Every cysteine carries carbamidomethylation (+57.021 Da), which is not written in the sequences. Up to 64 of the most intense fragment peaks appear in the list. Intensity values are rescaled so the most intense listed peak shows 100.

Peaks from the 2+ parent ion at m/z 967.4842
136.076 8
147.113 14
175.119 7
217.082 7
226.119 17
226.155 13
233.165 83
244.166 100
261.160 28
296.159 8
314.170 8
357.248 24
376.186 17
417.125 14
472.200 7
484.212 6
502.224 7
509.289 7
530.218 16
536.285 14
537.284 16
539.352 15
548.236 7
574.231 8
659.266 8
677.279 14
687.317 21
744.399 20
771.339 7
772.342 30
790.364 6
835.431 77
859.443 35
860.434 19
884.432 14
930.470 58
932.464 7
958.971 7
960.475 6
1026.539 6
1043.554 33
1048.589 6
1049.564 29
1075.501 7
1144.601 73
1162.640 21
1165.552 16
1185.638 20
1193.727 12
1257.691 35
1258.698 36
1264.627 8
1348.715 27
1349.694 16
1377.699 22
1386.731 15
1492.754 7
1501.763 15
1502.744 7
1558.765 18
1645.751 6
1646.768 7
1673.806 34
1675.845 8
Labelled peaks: 147.113 is y1; 226.155 is y2-H2O; 233.165 is a2; 244.166 is y2; 261.160 is b2; 357.248 is y3; 376.186 is b3; 417.125 is internal-DGDE; 530.218 is b5-H2O; 548.236 is b5; 659.266 is b6-H2O; 677.279 is b6; 744.399 is y6; 772.342 is b7-H2O; 790.364 is b7; 859.443 is y7; 930.470 is y8; 958.971 is prec-NH3++; 1026.539 is y9-NH3; 1043.554 is y9; 1144.601 is y10; 1257.691 is y11; 1258.698 is y11 iso1; 1386.731 is y12; 1501.763 is y13; 1558.765 is y14; 1673.806 is y15
Top hit: FLDGDELTLADCNLLPK - likely / FLDGN[Deamidated]ELTLADCNLLPK - unlikely
Neutral mass: 1932.954 Da

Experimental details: The sample material stems from Homo sapiens. Recorded for this sample: run type: fraction series; strain: Hep3B; material: cells; health: hepatocellular carcinoma; method: Q Exactive, data-dependent LC-MS/MS; fraction: fraction 8. Fragmentation = HCD.